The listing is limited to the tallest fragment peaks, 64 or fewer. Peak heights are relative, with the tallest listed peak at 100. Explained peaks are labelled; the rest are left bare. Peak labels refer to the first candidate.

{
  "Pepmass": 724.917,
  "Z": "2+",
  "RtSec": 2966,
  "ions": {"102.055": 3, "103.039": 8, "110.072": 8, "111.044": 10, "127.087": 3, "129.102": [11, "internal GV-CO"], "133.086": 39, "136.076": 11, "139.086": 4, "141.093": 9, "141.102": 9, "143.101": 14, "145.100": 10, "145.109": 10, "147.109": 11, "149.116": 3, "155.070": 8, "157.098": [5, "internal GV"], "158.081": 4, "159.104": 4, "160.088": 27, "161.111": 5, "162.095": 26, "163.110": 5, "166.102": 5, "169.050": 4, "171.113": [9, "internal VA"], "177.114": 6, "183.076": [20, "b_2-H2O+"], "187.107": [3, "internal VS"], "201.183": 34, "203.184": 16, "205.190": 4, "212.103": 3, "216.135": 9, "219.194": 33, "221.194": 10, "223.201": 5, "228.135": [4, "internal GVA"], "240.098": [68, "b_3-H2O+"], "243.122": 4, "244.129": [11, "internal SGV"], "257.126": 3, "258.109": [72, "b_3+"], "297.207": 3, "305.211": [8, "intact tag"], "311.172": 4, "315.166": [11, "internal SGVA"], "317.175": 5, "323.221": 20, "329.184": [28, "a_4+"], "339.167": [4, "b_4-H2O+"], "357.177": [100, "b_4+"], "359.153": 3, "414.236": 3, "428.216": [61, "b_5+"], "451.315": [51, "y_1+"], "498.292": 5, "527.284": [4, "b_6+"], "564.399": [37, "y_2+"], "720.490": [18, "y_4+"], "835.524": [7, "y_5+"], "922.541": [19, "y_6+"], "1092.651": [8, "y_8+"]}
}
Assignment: (ac)-ASGVAVSDGVIK(itraq8)
Confidence in the match: 0.99
Mods: acetylation on the N-terminus and an iTRAQ 8-plex tag on K12
Formula: C56[13C]7H109N16[15N]O21
Monoisotopic mass: 1447.8189 Da
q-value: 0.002
Protein match: Cofilin-1 (CFL1, P23528)
Residues whose order the peaks leave open: A1-G3, G9-V10

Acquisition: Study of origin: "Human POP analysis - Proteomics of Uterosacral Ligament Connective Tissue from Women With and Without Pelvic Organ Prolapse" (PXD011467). Sample organism: Homo sapiens. The proteins were cleaved with trypsin. These spectra were measured on Q Exactive.